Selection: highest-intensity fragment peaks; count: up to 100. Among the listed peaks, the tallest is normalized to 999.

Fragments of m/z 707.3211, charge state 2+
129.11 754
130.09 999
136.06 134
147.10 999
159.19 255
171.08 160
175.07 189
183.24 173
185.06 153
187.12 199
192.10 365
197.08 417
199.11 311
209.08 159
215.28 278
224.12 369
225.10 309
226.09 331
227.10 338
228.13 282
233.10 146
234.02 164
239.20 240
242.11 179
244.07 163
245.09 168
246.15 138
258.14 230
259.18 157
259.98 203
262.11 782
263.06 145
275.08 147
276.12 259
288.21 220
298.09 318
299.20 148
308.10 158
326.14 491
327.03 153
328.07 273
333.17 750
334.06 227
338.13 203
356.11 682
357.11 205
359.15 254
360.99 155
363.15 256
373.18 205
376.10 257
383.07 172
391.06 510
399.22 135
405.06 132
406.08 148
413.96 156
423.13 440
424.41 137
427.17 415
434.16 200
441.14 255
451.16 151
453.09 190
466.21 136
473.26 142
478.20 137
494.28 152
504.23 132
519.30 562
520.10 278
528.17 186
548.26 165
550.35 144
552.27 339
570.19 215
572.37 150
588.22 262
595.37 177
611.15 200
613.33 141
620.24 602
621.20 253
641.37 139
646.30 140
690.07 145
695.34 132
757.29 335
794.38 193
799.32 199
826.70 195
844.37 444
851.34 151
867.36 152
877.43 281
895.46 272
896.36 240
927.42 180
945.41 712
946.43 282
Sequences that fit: {"[Ammonia-loss]-QDELTSHTWADK": "confident"}
Modified residues: ammonia loss on the N-terminus
Molecular formula: C61H88N16O23
Intensity explained: 39%
Cleavages seen: 10 of 11
Neutral mass: 1412.628 Da
Residues the ladder does not order: Q1-D2
Matched peaks: y1 = 147.10, y2 = 262.11, y3 = 333.17, y4 = 519.30, y5 = 620.24, y6 = 757.29, y7 = 844.37, y8 = 945.41, b2 = 227.10, b3 = 356.11, b5 = 570.19, b7 = 794.38, y1-H2O = 129.11, y2-H2O = 244.07, y2-NH3 = 245.09, y8-H2O = 927.42, b2-H2O = 209.08, b3-H2O = 338.13, b4-H2O = 451.16, b5-H2O = 552.27, a2 = 199.11, a3 = 328.07, a4 = 441.14, imm W = 159.19, b3 13C = 357.11, y5 13C = 621.20, y8 13C = 946.43

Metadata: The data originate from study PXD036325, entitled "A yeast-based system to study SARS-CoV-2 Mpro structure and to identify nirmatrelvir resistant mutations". The study covers Saccharomyces cerevisiae and Caenorhabditis elegans. Conditions of this sample: strain: BY4741 pdr5 deletion; material: whole-cell lysate; medium: SC-Ura with 2% galactose; time: 6 h galactose induction. The spectra were recorded on Orbitrap Fusion Lumos. Fragments were measured at unit resolution, so match them within 0.5 m/z.